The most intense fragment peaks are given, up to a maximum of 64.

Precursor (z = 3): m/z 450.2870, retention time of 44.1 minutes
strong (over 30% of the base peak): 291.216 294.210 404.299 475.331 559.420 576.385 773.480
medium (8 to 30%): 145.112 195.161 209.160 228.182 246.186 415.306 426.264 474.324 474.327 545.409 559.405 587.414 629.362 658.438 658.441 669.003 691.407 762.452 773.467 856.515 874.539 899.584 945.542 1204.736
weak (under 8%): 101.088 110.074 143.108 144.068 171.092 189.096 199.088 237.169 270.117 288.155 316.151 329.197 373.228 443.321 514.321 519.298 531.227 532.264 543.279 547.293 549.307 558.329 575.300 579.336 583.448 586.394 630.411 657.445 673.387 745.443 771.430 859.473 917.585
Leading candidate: [+144.1021]-K[+144.1021]GLADTALK[+144.1021]
How sure: 99%
PTMs: an iTRAQ 4-plex tag on the N-terminus, an iTRAQ 4-plex tag on K1 and an iTRAQ 4-plex tag on K9; Chemical formula: C52[13C]9H109N14[15N]3O16; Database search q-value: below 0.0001; Protein: DNA-directed RNA polymerase subunit beta' (rpoC, A0A179B8W5); Position in protein: 768-776; Protein's organism: Acidithiobacillus ferrooxidans
Peak labels:
mz,ion
291.216,y1
404.299,y2
475.331,y3
576.385,y4
691.407,y5
762.452,y6
209.160,b1^2+
474.327,b2
587.414,b3
294.210,b3^2+
658.441,b4
773.480,b5
874.539,b6
673.387,y5-18
856.515,b6-18
559.420,a3

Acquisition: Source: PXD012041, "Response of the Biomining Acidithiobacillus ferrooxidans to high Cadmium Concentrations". Sample: Acidithiobacillus ferrooxidans ATCC 53993. Cells washed, sonicated; proteins precipitated, reduced (TCEP), alkylated (MMTS), trypsin-digested, iTRAQ 4-plex labelled (114 control, 115 adapted 100 mM CdSO4, 116 75 mM CdSO4 shock), pooled; nanoLC C18 250 min gradient, TripleTOF 5600 IDA. Proteins were cut into peptides with trypsin. The data come from TripleTOF 5600.